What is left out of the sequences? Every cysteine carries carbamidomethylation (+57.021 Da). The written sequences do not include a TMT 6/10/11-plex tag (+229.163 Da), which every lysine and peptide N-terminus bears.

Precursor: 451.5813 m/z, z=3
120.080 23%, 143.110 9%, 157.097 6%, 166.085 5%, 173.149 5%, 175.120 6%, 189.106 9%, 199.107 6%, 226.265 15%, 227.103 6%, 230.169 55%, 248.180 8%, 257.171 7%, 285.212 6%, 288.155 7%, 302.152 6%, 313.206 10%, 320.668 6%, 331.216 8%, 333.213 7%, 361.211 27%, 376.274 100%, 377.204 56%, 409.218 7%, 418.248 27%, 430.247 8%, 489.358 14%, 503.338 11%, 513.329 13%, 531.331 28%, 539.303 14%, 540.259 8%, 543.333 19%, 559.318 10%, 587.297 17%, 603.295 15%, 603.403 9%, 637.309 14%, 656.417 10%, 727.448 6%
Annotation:
y1	376.274
y2	489.358
y3	603.403
b1	377.204
b3	603.295
b3-CH4SO	539.303
parent-CH4SO+++	430.247
tag ion	230.169
First choice: M[+15.9949]PEM[+15.9949]NIK
Match probability: 99%
PTMs: oxidation on M1 and oxidation on M4; Molecular formula: C52[13C]8H103N11[15N]2O17S2; Mass error: -1.8 ppm; Bonds covered: 5 of 6; Organism: Homo sapiens; Measured neutral mass: 1351.722 Da

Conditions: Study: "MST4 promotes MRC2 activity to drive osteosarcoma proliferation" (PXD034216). Organism of origin: Homo sapiens. Protein digestion was performed with trypsin. The mass spectrometer used was Orbitrap Fusion, with HCD as the fragmentation method.